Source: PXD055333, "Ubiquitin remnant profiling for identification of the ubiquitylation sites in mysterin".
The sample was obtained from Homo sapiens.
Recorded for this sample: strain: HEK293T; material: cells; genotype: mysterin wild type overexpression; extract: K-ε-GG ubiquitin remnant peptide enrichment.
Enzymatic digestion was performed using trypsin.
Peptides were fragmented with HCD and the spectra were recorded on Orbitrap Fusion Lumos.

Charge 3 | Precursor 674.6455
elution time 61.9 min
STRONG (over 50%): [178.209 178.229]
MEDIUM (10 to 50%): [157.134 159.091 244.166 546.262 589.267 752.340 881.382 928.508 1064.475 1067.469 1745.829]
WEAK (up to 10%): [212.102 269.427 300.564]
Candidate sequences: {"NPEMLK[GG]QWEYC[Carbamidomethyl]GQPK": "probable, 90%"}
Modifications: a diglycine remnant of ubiquitin on K6 and carbamidomethylation on C11 | Precursor error: +0.6 ppm | Backbone bonds with an ion: 6 of 14 | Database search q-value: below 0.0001 | Observed mass: 2020.915 Da | Residues whose order the peaks leave open: N1-P2, E3-Q7, C11-Q13, P14-K15
Peak labels: 752.340 = y6; 881.382 = y7; 1067.469 = y8; 244.166 = y2; 159.091 = imm W; 589.267 = y5; 212.102 = b2